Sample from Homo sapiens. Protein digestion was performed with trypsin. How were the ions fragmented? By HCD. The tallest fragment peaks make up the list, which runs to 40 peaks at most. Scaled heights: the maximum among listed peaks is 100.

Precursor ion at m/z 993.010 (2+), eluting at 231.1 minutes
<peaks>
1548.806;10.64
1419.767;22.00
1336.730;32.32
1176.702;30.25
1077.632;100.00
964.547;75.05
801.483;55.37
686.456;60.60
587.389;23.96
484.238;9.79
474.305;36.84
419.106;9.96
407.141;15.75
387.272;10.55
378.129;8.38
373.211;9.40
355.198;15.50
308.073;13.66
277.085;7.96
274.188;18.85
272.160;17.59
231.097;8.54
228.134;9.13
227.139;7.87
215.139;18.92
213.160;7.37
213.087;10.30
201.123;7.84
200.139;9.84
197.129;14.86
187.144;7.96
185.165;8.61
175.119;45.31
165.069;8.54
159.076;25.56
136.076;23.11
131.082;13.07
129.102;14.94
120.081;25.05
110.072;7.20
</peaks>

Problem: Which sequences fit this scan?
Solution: SALTEM(ox)C(cam)VLYDVLSIVR, 99%

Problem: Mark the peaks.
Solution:
  131.082 a2
  136.076 Imm-Y
  159.076 b2
  175.119 y1
  185.165 int. VL-CO
  187.144 int. LT-CO
  197.129 int. LT-H2O
  201.123 int. LS
  213.087 int. TE-H2O
  213.160 int. VL
  215.139 int. LT
  231.097 int. TE
  272.160 b3
  274.188 y2
  277.085 int. EM(ox)
  308.073 int. M(ox)C(cam)
  355.198 b4-H2O
  373.211 b4
  387.272 y3
  407.141 int. M(ox)C(cam)V
  474.305 y4
  484.238 b5-H2O
  587.389 y5
  686.456 y6
  801.483 y7
  964.547 y8
  1077.632 y9
  1176.702 y10
  1336.730 y11
  1419.767 y12-CH4SO
  1548.806 y13-CH4SO

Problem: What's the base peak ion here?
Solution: m/z 1077.632: y9, the last 9 residues (LYDVLSIVR), charge 1+.

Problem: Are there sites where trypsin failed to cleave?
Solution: Zero missed sites.